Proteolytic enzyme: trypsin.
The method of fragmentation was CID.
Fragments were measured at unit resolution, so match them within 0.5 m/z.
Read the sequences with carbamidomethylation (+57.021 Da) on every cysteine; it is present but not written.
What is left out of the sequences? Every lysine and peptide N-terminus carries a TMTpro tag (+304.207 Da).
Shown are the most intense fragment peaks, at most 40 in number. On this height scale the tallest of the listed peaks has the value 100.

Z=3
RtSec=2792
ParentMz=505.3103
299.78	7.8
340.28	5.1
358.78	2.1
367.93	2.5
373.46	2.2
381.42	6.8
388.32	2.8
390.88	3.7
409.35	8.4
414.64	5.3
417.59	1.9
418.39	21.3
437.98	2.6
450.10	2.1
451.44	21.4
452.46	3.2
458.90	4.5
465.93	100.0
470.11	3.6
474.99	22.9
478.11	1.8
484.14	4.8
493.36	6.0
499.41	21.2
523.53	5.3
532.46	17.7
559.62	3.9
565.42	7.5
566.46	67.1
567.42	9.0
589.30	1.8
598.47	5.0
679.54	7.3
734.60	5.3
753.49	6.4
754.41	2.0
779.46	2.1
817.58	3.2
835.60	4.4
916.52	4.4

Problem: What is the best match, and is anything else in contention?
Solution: AASSLTIDK
Reliability: high
Lower-ranked matches: none

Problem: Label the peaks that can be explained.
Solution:
b(7)-H2O++ 465.93
y(2)+ 566.46
b(7)++ 474.99
y(1)+ 451.44
b(6)++ 418.39
prec-H2O+++ 499.41
b(8)++ 532.46
y(2)+ 13C 567.42
b(6)-H2O++ 409.35
y(3)+ 679.54
b(5)+ 734.60
y(3)++ 340.28
b(6)+ 835.60
y(4)++ 390.88
y(1)+ 13C 452.46
b(6)-H2O+ 817.58
b(5)++ 367.93
b(5)-H2O++ 358.78